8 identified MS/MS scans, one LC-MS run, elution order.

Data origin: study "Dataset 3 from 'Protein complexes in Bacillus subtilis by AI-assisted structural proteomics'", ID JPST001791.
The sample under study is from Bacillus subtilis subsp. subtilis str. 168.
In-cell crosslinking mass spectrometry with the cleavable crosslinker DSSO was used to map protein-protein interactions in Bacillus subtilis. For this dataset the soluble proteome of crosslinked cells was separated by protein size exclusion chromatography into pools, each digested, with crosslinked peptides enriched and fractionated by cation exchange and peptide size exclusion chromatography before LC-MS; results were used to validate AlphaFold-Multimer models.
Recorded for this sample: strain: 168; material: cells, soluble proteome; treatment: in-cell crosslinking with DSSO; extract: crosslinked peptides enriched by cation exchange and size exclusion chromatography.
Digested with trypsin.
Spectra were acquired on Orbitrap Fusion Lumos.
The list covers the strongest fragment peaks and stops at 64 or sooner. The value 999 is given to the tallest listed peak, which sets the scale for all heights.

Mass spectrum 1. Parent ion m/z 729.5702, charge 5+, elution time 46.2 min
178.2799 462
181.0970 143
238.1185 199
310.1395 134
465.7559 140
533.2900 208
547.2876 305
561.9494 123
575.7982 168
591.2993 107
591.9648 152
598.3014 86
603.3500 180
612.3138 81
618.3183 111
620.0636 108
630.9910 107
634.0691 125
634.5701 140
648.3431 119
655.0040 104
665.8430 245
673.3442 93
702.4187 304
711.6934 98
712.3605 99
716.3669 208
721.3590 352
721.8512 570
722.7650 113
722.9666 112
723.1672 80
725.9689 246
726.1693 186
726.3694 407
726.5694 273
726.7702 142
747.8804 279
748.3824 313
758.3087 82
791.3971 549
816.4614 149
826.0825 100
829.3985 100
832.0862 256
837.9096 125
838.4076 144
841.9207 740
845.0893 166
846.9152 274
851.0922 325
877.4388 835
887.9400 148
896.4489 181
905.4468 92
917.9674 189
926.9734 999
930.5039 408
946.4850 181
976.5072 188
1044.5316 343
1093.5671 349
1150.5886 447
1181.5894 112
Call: KPYTLVNNYGPTENTVVATSAEIHPEEGSLSIGR - probable, 90%
Calculated mass: 3642.8166 Da
Matched intensity: 70%
Backbone bonds with an ion: 15 of 33
Ion assignments:
465.7559: b8(2+)
547.2876: b9(2+)
575.7982: b10(2+)
591.2993: y11(2+)
603.3500: b5
618.3183: y18(3+)
665.8430: b12-18(2+)
702.4187: b6
712.3605: y13(2+)
725.9689: precursor-18(5+)
726.1693: precursor-17(5+)
726.3694: precursor-17(5+) isotope
726.5694: precursor-17(5+) 2nd isotope
726.7702: precursor-17(5+) 3rd isotope
747.8804: y14(2+)
748.3824: y14(2+) isotope
791.3971: y15(2+)
816.4614: b7
832.0862: y24(3+)
837.9096: b15-18(2+)
838.4076: b15-17(2+)
841.9207: y16(2+)
846.9152: b15(2+)
851.0922: y25(3+)
877.4388: y17(2+)
887.9400: b16-17(2+)
896.4489: b16(2+)
905.4468: y26(3+)
917.9674: y18-18(2+)
926.9734: y18(2+)
930.5039: b8
976.5072: y19(2+)
1044.5316: y10
1093.5671: b9
1150.5886: b10
1181.5894: y11

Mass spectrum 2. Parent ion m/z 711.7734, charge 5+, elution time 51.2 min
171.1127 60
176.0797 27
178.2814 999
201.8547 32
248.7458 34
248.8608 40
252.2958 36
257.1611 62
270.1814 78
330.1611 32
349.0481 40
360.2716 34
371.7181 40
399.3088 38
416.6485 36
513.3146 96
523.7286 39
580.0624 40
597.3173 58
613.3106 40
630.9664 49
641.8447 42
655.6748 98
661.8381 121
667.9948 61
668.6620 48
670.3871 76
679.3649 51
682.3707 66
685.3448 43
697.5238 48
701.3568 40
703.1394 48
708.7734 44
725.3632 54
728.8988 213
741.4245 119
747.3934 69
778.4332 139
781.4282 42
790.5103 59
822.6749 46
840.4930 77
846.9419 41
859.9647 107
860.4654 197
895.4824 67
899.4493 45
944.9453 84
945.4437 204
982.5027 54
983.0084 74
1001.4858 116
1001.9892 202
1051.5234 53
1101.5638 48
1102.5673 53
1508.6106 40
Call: AVVLARPDEQGNLEVC[+71.0371]AYVVQKPGSEFAPAGLR - probable, 90%
Ion assignments:
171.1127: b2
257.1611: y5(2+)
270.1814: b3
513.3146: y5
679.3649: y13(2+)
682.3707: b13(2+)
728.8988: y14(2+)
778.4332: y15(2+)
859.9647: y16(2+)
860.4654: y8
895.4824: y17(2+)
982.5027: y18(2+)
983.0084: y18(2+) isotope
1101.5638: y11
1102.5673: y11 isotope

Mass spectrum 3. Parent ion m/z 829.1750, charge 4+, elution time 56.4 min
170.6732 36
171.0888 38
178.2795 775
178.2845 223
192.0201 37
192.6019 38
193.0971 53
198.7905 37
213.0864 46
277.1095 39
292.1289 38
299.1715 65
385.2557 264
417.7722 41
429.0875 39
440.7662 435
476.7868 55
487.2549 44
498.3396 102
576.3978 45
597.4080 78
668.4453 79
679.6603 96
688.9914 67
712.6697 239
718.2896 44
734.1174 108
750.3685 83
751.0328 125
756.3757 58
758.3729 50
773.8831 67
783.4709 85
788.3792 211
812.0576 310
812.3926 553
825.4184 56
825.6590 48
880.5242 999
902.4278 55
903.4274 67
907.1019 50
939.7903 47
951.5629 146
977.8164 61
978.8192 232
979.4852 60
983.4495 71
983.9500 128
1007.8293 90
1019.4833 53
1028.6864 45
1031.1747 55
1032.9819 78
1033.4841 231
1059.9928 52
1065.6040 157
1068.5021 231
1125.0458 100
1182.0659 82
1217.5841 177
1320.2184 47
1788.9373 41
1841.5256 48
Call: YPNVDDVVPLHHQYGC[+71.0371]GVAINAPDAVIPIR - probable, 90%
Ion assignments:
213.0864: internal-PD
292.1289: internal-QY
299.1715: internal-AIN
385.2557: y3
440.7662: y8(2+)
498.3396: y4
597.4080: y5
668.4453: y6
688.9914: b18(3+)
712.6697: b19(3+)
750.3685: b20(3+)
783.4709: y7
788.3792: b21(3+)
812.0576: b22(3+)
812.3926: b22(3+) isotope
880.5242: y8
902.4278: b8
951.5629: y9
983.4495: b17(2+)
983.9500: b17(2+) isotope
1032.9819: b18(2+)
1059.9928: b19-17(2+)
1065.6040: y10
1068.5021: b19(2+)
1125.0458: b20(2+)
1182.0659: b21(2+)
1217.5841: b22(2+)

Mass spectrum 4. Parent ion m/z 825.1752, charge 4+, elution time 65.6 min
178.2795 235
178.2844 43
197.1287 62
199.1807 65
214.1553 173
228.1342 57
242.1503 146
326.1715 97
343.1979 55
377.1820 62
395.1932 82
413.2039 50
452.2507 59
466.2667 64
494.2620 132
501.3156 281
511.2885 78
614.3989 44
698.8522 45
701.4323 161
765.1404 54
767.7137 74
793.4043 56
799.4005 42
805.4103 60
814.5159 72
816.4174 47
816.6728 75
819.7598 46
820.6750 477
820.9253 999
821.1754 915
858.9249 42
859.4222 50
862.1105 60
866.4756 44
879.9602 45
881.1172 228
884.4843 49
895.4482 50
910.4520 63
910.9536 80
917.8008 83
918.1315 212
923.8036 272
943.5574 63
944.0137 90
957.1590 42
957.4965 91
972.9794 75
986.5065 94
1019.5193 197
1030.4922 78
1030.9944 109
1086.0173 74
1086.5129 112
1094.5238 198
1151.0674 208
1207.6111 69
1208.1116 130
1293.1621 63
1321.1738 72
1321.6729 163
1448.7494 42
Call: QLTSVQGGLLIQDLDMHGFDDAEISIPTKR - secure, 99%
Calculated mass: 3296.6711 Da
Matched intensity: 75%
Backbone bonds with an ion: 18 of 29
Ion assignments:
214.1553: a2
228.1342: internal-VQ
242.1503: b2
326.1715: b3-17
343.1979: b3
413.2039: b4-17
501.3156: y4
511.2885: b5-18
614.3989: y5
701.4323: y6
767.7137: y20(3+)
793.4043: y14(2+)
805.4103: y21(3+)
814.5159: y7
820.6750: precursor-18(4+)
820.9253: precursor-17(4+)
821.1754: precursor-17(4+) isotope
858.9249: y15(2+)
859.4222: y15(2+) isotope
862.1105: y23(3+)
866.4756: b9-18
881.1172: y24(3+)
884.4843: b9
923.8036: y25(3+)
943.5574: y8
972.9794: y17(2+)
1019.5193: y28(3+)
1030.4922: y18(2+)
1030.9944: y18(2+) isotope
1086.0173: y19-17(2+)
1086.5129: y19-17(2+) isotope
1094.5238: y19(2+)
1151.0674: y20(2+)
1207.6111: y21(2+)
1208.1116: y21(2+) isotope
1321.1738: y24(2+)
1321.6729: y24(2+) isotope
1448.7494: y13

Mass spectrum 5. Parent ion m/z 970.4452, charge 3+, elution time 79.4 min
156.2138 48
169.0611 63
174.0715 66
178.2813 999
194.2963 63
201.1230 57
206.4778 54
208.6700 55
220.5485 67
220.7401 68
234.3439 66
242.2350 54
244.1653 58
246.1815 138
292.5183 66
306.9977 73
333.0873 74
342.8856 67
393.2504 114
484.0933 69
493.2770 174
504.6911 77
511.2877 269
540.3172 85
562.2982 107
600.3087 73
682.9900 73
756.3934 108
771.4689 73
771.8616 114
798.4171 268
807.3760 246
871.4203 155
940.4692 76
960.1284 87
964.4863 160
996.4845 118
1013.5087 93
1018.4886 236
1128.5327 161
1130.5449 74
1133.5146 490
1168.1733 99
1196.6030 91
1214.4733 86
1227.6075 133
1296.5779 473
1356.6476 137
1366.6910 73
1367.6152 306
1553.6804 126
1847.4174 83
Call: AGPATIC[+71.0371]ISQDVEGEAYDFDESFFVK - probable, 90%
Ion assignments:
201.1230: internal-IS
246.1815: y2
393.2504: y3
493.2770: b6-18
511.2877: b6
540.3172: y4
756.3934: y6
798.4171: b8
871.4203: y7
996.4845: b10-17
1013.5087: b10
1018.4886: y8
1128.5327: b11
1133.5146: y9
1227.6075: b12
1296.5779: y10
1356.6476: b13
1367.6152: y11
1553.6804: y13

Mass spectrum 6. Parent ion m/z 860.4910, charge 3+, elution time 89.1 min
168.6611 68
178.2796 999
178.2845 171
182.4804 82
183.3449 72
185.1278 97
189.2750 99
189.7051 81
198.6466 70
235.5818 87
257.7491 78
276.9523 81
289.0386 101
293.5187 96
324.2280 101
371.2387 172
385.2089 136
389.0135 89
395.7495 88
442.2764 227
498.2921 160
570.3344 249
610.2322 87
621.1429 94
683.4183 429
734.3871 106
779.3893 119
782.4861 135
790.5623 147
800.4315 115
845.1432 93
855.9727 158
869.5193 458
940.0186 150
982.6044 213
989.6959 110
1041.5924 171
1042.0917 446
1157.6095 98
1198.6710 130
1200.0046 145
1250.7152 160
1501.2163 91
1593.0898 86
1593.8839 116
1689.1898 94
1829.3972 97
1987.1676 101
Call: ALAELPSREGLLSM[Oxidation]LLSVLQAPVR - probable, 90%
Calculated mass: 2578.4516 Da
Matched intensity: 39%
Backbone bonds with an ion: 11 of 23
Ion assignments:
185.1278: b2
371.2387: y3
385.2089: b4
442.2764: y4
498.2921: b5
570.3344: y5
683.4183: y6
782.4861: y7
855.9727: b16(2+)
869.5193: y8
940.0186: b18-18(2+)
982.6044: y9
1041.5924: y19(2+)
1250.7152: b12

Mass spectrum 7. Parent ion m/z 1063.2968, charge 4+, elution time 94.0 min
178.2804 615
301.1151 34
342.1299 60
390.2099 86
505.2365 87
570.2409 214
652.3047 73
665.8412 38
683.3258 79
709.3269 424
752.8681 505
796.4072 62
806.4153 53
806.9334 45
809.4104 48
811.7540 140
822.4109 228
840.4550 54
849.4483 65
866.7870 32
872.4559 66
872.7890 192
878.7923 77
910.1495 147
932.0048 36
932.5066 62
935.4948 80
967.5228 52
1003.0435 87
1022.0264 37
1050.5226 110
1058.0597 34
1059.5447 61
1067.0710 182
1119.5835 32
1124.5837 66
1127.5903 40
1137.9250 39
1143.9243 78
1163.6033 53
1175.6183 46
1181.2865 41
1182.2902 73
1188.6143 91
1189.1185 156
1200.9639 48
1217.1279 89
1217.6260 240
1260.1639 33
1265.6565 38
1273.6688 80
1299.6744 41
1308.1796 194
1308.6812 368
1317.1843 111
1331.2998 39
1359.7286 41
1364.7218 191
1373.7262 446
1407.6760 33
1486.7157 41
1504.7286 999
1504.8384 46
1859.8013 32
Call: KPTAILSATDEMALGIIHAAQDQGLSIPEDLDIIGFDNTR - secure, 98%
Calculated mass: 4249.1577 Da
Matched intensity: 75%
Backbone bonds with an ion: 21 of 39
Ion assignments:
301.1151: internal-DQG
342.1299: internal-PED
390.2099: y3
505.2365: y4
570.2409: internal-PEDLD
652.3047: y5
683.3258: internal-PEDLDI
709.3269: y6
752.8681: y13(2+)
806.9334: b16(2+)
809.4104: y14(2+)
811.7540: b24(3+)
822.4109: y7
849.4483: b25(3+)
932.0048: b18(2+)
932.5066: b18(2+) isotope
935.4948: y8
967.5228: b19(2+)
1003.0435: b20(2+)
1050.5226: y9
1058.0597: b21-18(2+)
1067.0710: b21(2+)
1124.5837: b22(2+)
1127.5903: b11
1163.6033: y10
1181.2865: b34(3+)
1188.6143: b23(2+)
1189.1185: b23(2+) isotope
1217.1279: b24(2+)
1217.6260: b24(2+) isotope
1273.6688: b25(2+)
1308.1796: b26-18(2+)
1308.6812: b26-18(2+) isotope
1317.1843: b26(2+)
1364.7218: b27-18(2+)
1373.7262: b27(2+)
1407.6760: y12
1486.7157: y13-18
1504.7286: y13

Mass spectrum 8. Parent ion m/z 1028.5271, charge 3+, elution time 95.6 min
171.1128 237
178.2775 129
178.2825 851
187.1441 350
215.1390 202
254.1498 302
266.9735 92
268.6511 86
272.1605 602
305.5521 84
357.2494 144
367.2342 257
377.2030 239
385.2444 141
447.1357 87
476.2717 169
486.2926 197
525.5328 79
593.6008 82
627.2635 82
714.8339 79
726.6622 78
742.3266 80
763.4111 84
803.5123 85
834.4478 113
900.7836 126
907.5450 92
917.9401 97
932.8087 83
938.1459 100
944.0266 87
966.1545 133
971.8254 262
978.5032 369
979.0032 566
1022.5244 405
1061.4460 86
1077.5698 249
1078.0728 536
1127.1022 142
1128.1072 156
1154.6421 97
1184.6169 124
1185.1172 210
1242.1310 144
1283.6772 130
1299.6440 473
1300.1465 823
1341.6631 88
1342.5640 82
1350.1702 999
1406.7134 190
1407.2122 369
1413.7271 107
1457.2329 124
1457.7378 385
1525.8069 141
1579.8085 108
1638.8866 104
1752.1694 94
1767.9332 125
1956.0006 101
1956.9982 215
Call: GITLTDDDVVVGMEILEEESHVLIVTEK - secure, 99%
Calculated mass: 3082.5632 Da
Matched intensity: 77%
Backbone bonds with an ion: 16 of 27
Ion assignments:
171.1128: b2
187.1441: internal-IT-28
215.1390: internal-IT
254.1498: b3-18
272.1605: b3
357.2494: a4
367.2342: b4-18
377.2030: y3
385.2444: b4
447.1357: internal-TDDD
476.2717: y4
486.2926: b5
763.4111: y13(2+)
938.1459: y25(3+)
971.8254: y26(3+)
978.5032: y17(2+)
979.0032: y17(2+) isotope
1022.5244: precursor-18(3+)
1077.5698: y19(2+)
1078.0728: y19(2+) isotope
1127.1022: y20(2+)
1154.6421: y10
1184.6169: y21(2+)
1185.1172: y21(2+) isotope
1242.1310: y22(2+)
1283.6772: y11
1299.6440: y23(2+)
1300.1465: y23(2+) isotope
1341.6631: y24-17(2+)
1350.1702: y24(2+)
1406.7134: y25(2+)
1407.2122: y25(2+) isotope
1457.2329: y26(2+)
1457.7378: y26(2+) isotope
1525.8069: y13
1638.8866: y14
1767.9332: y15
1956.0006: y17
1956.9982: y17 isotope